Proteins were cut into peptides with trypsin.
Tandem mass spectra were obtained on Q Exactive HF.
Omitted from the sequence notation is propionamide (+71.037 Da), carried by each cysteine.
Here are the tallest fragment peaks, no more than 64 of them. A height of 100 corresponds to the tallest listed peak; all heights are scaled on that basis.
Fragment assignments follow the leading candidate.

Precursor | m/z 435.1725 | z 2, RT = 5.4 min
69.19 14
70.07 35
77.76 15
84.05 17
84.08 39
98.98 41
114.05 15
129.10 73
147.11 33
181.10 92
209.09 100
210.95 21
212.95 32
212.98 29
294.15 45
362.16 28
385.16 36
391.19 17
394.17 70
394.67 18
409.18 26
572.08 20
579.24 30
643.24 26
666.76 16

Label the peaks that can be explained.
147.11 [y1], 294.15 [y2], 409.18 [y3], 643.24 [y5], 129.10 [y1-H2O], 579.24 [y5-CH4SO], 209.09 [b2-H2O], 70.07 [imm. P], 84.05 [imm. E-H2O], 84.08 [imm. K-NH3]

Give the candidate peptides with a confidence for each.
* EPSM[Oxidation]DM[Oxidation]K, almost certain, 99%

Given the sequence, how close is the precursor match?
By calculation the m/z is 435.1726, which means an error of -0.2 ppm.

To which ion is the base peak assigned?
For m/z 209.09, the assignment is b2-H2O: the first 2 residues (EP), charge 1+ after loss of water.

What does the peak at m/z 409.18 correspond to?
The signal at m/z 409.18 is annotated y3: the last 3 residues (DMK), charge 1+.

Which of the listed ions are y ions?
y1, y2, y3 and y5.